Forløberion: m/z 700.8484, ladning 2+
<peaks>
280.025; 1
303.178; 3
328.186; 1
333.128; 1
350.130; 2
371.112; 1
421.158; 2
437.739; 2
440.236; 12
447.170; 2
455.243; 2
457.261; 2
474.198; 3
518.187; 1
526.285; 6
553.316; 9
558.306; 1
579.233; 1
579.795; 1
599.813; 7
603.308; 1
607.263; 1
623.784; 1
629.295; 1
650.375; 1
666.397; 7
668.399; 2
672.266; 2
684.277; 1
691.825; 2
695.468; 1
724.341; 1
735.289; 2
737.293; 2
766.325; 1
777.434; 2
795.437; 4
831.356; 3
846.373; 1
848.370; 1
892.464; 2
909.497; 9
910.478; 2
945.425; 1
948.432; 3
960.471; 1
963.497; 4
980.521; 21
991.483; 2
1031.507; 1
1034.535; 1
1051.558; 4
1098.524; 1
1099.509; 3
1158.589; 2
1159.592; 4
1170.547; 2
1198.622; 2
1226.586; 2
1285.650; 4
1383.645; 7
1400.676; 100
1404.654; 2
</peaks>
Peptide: DSFAANELIHAGR
Estimated confidence: very strong
Other candidates: n/a
Modified residues: none; Chemical formula: C60H93N19O20; Precursor error: -1.6 ppm; Matched intensity: 77%; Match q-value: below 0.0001; From protein: Uncharacterized protein (PDIGIT_LOCUS1766, A0A9W4XHI2); Organism: Periconia digitata; Observed mass: 1399.682 Da; Order not shown by the fragments: A11-G12
Peak assignments: 1400.676 -> precursor, 980.521 -> y9, 440.236 -> y4, 909.497 -> y8, 553.316 -> y5, 666.397 -> y6, 599.813 -> y11++, 526.285 -> y10++, 963.497 -> y9-NH3, 795.437 -> y7, 1051.558 -> y10, 1285.650 -> y12, 474.198 -> b5-H2O, 831.356 -> b8-NH3, 303.178 -> y3, 777.434 -> y7-H2O, 892.464 -> y8-NH3, 455.243 -> y8++, 350.130 -> b3, 691.825 -> precursor-H2O++, 1198.622 -> y11, 735.289 -> b7, 1226.586 -> b12, 848.370 -> b8, 1098.524 -> b10, 1034.535 -> y10-NH3

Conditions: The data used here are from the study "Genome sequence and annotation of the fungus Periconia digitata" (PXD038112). Organism(s): Periconia digitata. Sample details: strain: Y3 (CNCM I-4278); material: mycelium. The protease here was trypsin. The measurements were made on timsTOF Pro.